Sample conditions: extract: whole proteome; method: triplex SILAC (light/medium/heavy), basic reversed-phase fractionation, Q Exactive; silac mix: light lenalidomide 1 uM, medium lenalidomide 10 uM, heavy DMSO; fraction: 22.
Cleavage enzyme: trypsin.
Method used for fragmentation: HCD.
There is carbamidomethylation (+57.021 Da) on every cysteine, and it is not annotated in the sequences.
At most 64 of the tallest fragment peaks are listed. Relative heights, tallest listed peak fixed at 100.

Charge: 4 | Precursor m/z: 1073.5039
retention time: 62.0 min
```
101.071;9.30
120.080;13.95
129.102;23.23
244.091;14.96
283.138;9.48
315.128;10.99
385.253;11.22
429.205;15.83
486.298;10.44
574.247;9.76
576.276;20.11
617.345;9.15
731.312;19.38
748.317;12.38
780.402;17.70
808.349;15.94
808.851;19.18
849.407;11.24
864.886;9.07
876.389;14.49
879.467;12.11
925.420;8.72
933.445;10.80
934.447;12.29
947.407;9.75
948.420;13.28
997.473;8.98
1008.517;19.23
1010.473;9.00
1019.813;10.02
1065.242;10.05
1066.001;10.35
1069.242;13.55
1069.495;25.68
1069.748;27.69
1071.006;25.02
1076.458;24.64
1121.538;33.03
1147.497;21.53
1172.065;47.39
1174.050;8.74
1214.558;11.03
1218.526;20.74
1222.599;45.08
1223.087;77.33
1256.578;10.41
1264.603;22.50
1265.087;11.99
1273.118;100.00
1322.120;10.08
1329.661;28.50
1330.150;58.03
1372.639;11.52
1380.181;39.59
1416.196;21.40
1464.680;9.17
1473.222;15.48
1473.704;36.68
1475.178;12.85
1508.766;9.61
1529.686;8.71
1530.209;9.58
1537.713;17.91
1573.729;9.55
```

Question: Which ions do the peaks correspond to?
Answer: {"y3 +PLR": 385.253, "y4 +T": 486.298, "y5 +M": 617.345, "y6 +Y": 780.402, "y7 +V": 879.467, "y8 +E": 1008.517, "y15 2+": 933.445, "y16 2+ +Q": 997.473, "y17 2+ +F": 1071.006, "y18 2+ +T": 1121.538, "y19 2+ +T": 1172.065, "y20 2+ +T": 1222.599, "y21 2+ +T": 1273.118, "y22 2+ +L": 1329.661, "y23 2+ +T": 1380.181, "y25 2+ +DA": 1473.222, "b4": 429.205, "b5 +F": 576.276, "b7 +GD": 748.317, "b8 +Q": 876.389, "b9 +A": 947.407, "b10 +E": 1076.458, "b11 +A": 1147.497, "b11 2+": 574.247, "b12 +A": 1218.526, "b14 2+ +QD": 731.312, "y21-NH3 2+": 1264.603, "y25-NH3 2+": 1464.680, "b3-NH3": 283.138, "b16-H2O 2+": 808.349, "b16-NH3 2+": 808.851, "b17-H2O 2+": 864.886, "parent-NH3 4+": 1069.242, "internal DQ": 244.091, "internal DQA": 315.128, "immonium Q": 101.071, "immonium F": 120.080, "parent-NH3 4+ M+1": 1069.495, "parent-NH3 4+ M+2": 1069.748}

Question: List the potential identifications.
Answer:
#1 GNKEFGDQAEAAQDATLTTTTFQNEDEKNKEVYMTPLR | 99%

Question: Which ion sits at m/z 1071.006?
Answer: mz=1071.006; ion=y17 2+; description=the last 17 residues (FQNEDEKNKEVYMTPLR), charge 2+

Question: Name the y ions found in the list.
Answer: y3, y4, y5, y6, y7, y8, y15, y16, y17, y18, y19, y20, y21, y22, y23 and y25.

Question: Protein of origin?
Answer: Condensin complex subunit 3 (NCAPG, Q9BPX3), residues 897 to 934.

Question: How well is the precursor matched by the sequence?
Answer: -3.7 ppm, based on a calculated m/z of 1073.5078.